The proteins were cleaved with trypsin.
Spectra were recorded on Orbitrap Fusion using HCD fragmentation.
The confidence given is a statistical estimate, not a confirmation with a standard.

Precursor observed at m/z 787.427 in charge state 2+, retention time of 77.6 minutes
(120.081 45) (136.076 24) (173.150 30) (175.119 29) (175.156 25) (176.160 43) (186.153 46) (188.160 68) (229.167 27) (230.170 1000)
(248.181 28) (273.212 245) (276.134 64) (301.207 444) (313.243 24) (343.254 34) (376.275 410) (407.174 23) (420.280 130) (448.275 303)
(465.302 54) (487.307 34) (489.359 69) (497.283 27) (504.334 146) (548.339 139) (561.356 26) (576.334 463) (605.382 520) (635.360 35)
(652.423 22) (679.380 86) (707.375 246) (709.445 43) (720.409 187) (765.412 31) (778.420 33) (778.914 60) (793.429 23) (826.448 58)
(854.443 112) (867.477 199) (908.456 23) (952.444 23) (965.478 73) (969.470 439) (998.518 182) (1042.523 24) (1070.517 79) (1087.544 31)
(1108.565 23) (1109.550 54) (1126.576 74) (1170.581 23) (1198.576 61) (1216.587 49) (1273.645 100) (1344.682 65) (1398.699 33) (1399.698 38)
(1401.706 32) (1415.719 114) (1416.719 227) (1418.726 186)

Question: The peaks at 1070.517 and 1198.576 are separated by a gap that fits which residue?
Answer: Spacing 128.059 -> glutamine (Q), residue mass 128.059.

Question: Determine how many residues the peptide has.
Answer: Residue count: 9.

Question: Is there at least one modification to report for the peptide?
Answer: Yes: a TMT 6/10/11-plex tag on the N-terminus and a TMT 6/10/11-plex tag on K9.

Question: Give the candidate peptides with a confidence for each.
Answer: (+229.16)-AFQMFDTQK(+229.16)
ID confidence: 99%
Alternative assignments: n/a

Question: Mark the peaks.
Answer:
120.081 immonium F
230.170 intact tag
273.212 a1
276.134 int FQ
301.207 b1
376.275 y1
407.174 int FQM
420.280 a2
448.275 b2
487.307 y2-NH3
504.334 y2
548.339 a3
576.334 b3
605.382 y3
679.380 a4
707.375 b4
720.409 y4
778.420 prec-H2O++
778.914 prec-NH3++
826.448 a5
854.443 b5
867.477 y5
952.444 b6-NH3
969.470 b6
998.518 y6
1042.523 a7
1070.517 b7
1108.565 y7-H2O
1109.550 y7-NH3
1126.576 y7
1170.581 a8
1198.576 b8
1273.645 y8

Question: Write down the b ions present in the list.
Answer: b1, b2, b3, b4, b5, b6, b7 and b8.

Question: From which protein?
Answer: GEO07854p1 (TpnC25D, Q9VMT2), residues 13 to 21.

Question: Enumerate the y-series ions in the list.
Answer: y1, y2, y3, y4, y5, y6, y7 and y8.

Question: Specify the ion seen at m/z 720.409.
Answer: Assignment for m/z 720.409: y4, i.e. the last 4 residues (DTQK), charge 1+.